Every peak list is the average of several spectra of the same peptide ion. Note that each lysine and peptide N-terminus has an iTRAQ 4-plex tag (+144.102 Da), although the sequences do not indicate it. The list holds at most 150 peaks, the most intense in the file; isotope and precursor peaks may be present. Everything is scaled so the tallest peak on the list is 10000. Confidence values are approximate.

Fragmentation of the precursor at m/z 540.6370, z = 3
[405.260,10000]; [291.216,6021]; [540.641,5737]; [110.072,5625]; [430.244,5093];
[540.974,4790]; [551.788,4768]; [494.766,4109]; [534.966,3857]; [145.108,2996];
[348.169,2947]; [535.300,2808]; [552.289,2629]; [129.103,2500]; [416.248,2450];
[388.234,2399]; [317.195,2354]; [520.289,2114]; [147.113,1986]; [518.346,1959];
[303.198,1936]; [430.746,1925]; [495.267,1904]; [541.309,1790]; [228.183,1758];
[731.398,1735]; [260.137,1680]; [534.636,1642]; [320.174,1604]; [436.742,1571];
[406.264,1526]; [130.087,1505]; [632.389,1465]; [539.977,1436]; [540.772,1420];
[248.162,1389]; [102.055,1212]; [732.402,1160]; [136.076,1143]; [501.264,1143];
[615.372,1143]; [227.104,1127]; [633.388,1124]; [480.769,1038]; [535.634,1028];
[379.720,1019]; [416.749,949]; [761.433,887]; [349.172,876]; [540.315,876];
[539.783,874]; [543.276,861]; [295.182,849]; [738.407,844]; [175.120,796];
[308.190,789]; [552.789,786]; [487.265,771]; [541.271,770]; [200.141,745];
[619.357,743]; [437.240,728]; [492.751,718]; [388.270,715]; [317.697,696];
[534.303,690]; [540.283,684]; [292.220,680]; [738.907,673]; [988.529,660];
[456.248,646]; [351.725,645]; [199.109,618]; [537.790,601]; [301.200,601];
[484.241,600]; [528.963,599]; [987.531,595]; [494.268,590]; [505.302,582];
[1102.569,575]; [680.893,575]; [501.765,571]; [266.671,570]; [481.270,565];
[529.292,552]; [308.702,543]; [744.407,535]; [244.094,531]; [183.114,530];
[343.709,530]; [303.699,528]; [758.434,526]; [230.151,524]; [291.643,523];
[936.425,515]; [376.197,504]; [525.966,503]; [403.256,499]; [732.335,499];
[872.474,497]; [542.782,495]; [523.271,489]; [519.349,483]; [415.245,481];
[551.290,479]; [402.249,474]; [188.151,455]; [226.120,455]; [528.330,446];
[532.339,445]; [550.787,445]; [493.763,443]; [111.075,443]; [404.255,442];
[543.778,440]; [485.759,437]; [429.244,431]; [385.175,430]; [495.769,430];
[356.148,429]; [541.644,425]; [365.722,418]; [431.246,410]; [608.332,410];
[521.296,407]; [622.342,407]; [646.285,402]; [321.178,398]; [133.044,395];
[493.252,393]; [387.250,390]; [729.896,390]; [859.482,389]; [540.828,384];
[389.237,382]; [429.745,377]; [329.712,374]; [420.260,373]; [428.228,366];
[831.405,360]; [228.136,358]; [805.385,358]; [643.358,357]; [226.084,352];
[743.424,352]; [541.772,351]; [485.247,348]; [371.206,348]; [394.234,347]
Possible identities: {"DKTPEENINK": "very strong, 99%"}
Modifications: only the fixed ones
Molecular formula: C61[13C]9H118N17[15N]3O23
Residues whose order the peaks leave open: none
Ion assignments: 291.22 (y1), 405.26 (y2), 518.35 (y3), 632.39 (y4), 761.43 (y5), 987.53 (y7), 494.27 (y7++), 680.89 (y9++), 260.14 (b1), 532.34 (b2), 266.67 (b2++), 317.20 (b3++), 365.72 (b4++), 859.48 (b5), 430.24 (b5++), 988.53 (b6), 494.77 (b6++), 1102.57 (b7), 551.79 (b7++), 608.33 (b8++), 387.25 (y2-H2O), 388.23 (y2-NH3), 743.42 (y5-H2O), 744.41 (y5-NH3), 872.47 (y6-H2O), 615.37 (b3-H2O), 308.19 (b3-H2O++), 485.76 (b6-H2O++), 542.78 (b7-H2O++), 543.28 (b7-NH3++), 534.64 (parent-H2O+++), 534.97 (parent-NH3+++), 540.64 (parent+++), 199.11 (TP internal), 200.14 (NI-CO internal), 226.08 (EN-H2O internal), 227.10 (PE internal), 228.14 (NI internal), 244.09 (EN internal), 356.15 (PEE internal), 102.06 (Imm-E), 145.11 (tag ion), 292.22 (y1 isotope), 317.70 (b3++ isotope), 389.24 (y2-NH3 isotope), 406.26 (y2 isotope), 430.75 (b5++ isotope), 431.25 (b5++ 2nd isotope), 495.27 (b6++ isotope), 495.77 (b6++ 2nd isotope), 519.35 (y3 isotope), 535.30 (parent-NH3+++ isotope), 535.63 (parent-NH3+++ 2nd isotope), 540.97 (parent+++ isotope), 541.31 (parent+++ 2nd isotope), 541.64 (parent+++ 3rd isotope), 543.78 (b7-NH3++ isotope), 552.29 (b7++ isotope), 552.79 (b7++ 2nd isotope), 633.39 (y4 isotope)

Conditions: The sample was sourced from Plasmodium falciparum. Fragmentation by HCD.